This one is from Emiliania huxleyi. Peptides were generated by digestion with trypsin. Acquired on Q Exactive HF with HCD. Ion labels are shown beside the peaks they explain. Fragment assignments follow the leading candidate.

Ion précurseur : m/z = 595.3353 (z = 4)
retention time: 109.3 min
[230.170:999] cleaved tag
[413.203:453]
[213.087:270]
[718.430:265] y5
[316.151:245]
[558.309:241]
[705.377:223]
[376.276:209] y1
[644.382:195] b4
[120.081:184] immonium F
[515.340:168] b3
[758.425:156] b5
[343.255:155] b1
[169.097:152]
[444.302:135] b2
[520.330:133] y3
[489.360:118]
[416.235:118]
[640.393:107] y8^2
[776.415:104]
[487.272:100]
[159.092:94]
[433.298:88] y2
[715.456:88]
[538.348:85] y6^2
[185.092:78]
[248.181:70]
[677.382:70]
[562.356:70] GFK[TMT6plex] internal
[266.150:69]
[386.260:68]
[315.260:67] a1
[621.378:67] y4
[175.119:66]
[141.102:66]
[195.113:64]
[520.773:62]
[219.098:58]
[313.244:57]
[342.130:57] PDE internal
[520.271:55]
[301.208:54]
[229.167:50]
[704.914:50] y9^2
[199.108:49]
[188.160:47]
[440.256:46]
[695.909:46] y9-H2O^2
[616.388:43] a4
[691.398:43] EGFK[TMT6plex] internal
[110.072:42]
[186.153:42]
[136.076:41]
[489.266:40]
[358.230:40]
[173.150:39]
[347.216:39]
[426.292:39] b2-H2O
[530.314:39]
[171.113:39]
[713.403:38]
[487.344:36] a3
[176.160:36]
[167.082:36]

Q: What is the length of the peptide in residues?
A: The peptide has 16 residues.

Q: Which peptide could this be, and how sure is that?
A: [TMT6plex]-ITAENPDEGFK[TMT6plex]PTSGK[TMT6plex]
ID confidence: 99%

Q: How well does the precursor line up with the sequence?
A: With a calculated m/z of 595.3347, the error comes to +1.0 ppm.

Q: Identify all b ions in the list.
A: b1, b2, b3, b4 and b5.

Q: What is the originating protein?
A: Acetyl-CoA carboxylase (EHUX00137_LOCUS42096, A0A7S3X210), residues 493 to 508.

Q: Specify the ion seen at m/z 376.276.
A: That peak, m/z 376.276, is y1: the last residue (K), charge 1+.